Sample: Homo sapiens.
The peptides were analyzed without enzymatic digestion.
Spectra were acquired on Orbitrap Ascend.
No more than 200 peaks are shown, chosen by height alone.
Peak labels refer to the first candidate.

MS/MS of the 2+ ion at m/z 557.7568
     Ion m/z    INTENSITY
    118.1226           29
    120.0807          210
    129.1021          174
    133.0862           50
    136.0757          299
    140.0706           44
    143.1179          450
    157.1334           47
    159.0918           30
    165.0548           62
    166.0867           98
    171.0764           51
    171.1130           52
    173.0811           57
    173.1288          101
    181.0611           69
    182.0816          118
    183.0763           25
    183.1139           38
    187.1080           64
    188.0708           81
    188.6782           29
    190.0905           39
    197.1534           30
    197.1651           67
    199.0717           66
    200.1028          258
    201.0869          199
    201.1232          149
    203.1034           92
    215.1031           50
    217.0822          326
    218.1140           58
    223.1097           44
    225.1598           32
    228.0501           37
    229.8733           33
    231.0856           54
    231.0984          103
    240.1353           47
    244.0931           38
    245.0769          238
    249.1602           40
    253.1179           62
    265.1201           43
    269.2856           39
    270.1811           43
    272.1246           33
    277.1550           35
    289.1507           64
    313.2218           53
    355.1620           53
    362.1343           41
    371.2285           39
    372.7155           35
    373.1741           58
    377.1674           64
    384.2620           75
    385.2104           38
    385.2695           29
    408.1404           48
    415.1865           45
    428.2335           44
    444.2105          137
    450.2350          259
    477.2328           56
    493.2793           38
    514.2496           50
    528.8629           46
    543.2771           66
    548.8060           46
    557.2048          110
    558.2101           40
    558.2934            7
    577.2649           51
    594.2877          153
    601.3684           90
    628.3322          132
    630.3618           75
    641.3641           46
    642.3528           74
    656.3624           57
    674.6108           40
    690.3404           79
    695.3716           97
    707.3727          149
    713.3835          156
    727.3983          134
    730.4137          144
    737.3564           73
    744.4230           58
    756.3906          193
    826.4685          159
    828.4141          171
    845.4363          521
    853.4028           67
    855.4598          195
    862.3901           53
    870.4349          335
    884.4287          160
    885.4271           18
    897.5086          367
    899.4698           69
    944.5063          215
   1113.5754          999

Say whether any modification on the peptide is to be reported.
Negative.

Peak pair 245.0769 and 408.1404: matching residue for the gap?
Between the peaks lies a gap of 163.0635, matching tyrosine (Y), for which the residue mass is 163.0633.

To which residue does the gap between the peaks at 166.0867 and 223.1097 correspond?
Observed difference: 57.0230. Matching residue: glycine (G). Residue mass: 57.0215.

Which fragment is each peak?
120.0807 imm(F)
136.0757 imm(Y)
166.0867 y1
217.0822 a2
223.1097 y2
245.0769 b2
408.1404 b3
577.2649 y5-NH3
594.2877 y5
690.3404 y6-NH3
707.3727 y6
853.4028 y7-NH3
870.4349 y7

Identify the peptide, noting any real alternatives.
DEYIKENGF
Match confidence: near certain
Probable co-eluting peptide: GLVDEKALAQA (2+), giving b2 171.1130, y2 218.1140, b3 270.1811, y3 289.1507, b4 385.2104, b5 514.2496, y6 601.3684, b7 713.3835, y7 730.4137, b8 826.4685, y8 845.4363, b9 897.5086, y9 944.5063